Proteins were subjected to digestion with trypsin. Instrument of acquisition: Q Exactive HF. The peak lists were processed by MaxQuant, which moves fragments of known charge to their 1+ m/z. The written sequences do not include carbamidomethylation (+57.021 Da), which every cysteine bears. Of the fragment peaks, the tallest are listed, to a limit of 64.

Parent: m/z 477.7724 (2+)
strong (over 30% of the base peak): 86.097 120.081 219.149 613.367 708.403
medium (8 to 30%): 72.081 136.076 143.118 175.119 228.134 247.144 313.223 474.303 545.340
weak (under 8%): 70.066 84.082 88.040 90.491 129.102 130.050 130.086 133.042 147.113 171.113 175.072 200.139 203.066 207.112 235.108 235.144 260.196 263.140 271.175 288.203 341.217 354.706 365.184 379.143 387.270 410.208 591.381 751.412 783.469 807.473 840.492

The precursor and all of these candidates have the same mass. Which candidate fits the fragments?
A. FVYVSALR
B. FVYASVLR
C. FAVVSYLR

B; FVYASVLR.

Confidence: 99%
What each peak is:
- 175.119: y1
- 288.203: y2
- 387.270: y3
- 474.303: y4
- 545.340: y5
- 708.403: y6
- 354.706: y6²⁺
- 807.473: y7
- 247.144: b2
- 410.208: b3
- 271.175: y2-NH3
- 219.149: a2
- 207.112: int. YA-CO
- 235.108: int. YA
- 235.144: int. VY-CO
- 263.140: int. VY
- 72.081: immonium V
- 86.097: immonium L/I
- 120.081: immonium F
- 136.076: immonium Y